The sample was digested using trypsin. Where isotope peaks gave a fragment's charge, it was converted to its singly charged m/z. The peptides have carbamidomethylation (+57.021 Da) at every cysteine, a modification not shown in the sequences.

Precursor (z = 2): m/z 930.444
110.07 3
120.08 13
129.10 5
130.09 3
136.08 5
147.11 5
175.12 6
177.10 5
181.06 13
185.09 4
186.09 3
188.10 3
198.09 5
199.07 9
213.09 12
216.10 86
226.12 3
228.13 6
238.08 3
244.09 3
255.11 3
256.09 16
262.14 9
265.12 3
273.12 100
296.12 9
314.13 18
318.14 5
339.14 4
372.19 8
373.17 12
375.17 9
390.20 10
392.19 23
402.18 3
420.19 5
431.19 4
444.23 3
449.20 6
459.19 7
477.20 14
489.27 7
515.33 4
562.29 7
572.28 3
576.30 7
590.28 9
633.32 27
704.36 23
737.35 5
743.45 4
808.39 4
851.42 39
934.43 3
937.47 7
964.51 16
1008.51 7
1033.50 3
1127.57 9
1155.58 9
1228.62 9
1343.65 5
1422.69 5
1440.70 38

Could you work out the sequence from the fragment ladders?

Precursor m/z = 930.444, charge = 2+, neutral mass = 1858.873 Da.

Start at 19.018 (water plus a proton) and follow the y series from the C-terminus:
y1 147.11: +128.09 = K
y2 262.14: +115.03 = D
y3 390.20: +128.06 = Q
y4 489.27: +99.07 = V
y5 576.30: +87.03 = S
y6 633.32: +57.02 = G
y7 704.36: +71.04 = A
y8 851.42: +147.06 = F
y9 964.51: +113.09 = L/I
y10 1127.57: +163.06 = Y
y11 1228.62: +101.05 = T
y12 1343.65: +115.03 = D
y13 1440.70: +97.05 = P
Going from the last y ion to the whole peptide (MH+): 419.18 = a gap (residues unknown)

The b series is read from the N-terminus and starts from a proton (1.007):
b2 216.10: +215.09 = maybe N + T, or Q + S; order not shown
b3 273.12: +57.02 = G
b4 420.19: +147.07 = F

These singly charged ions give only part of the sequence: <215.09>GFPDTYLFAGSVQDK. L is written for L/I.

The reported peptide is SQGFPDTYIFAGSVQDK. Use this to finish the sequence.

SQ accounts for the 215.09 gap (calc. 215.091).
Total: 1858.874 Da calculated, 1858.873 Da from the precursor.

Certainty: very high, 99%
What each peak is: 147.11 is y1; 262.14 is y2; 390.20 is y3; 489.27 is y4; 576.30 is y5; 633.32 is y6; 704.36 is y7; 851.42 is y8; 964.51 is y9; 1127.57 is y10; 1228.62 is y11; 1343.65 is y12; 1440.70 is y13; 216.10 is b2; 273.12 is b3; 420.19 is b4; 129.10 is y1-18; 130.09 is y1-17; 372.19 is y3-18; 373.17 is y3-17; 1422.69 is y13-18; 198.09 is b2-18; 199.07 is b2-17; 255.11 is b3-18; 256.09 is b3-17; 402.18 is b4-18; 188.10 is a2; 392.19 is a4; 185.09 is internal-PD-28; 186.09 is internal-QG; 213.09 is internal-PD; 228.13 is internal-VQ; 244.09 is internal-QD; 265.12 is internal-TY; 296.12 is internal-PDT-18; 314.13 is internal-PDT; 477.20 is internal-PDTY; 590.28 is internal-PDTYI; 737.35 is internal-PDTYIF; 120.08 is imm F; 136.08 is imm Y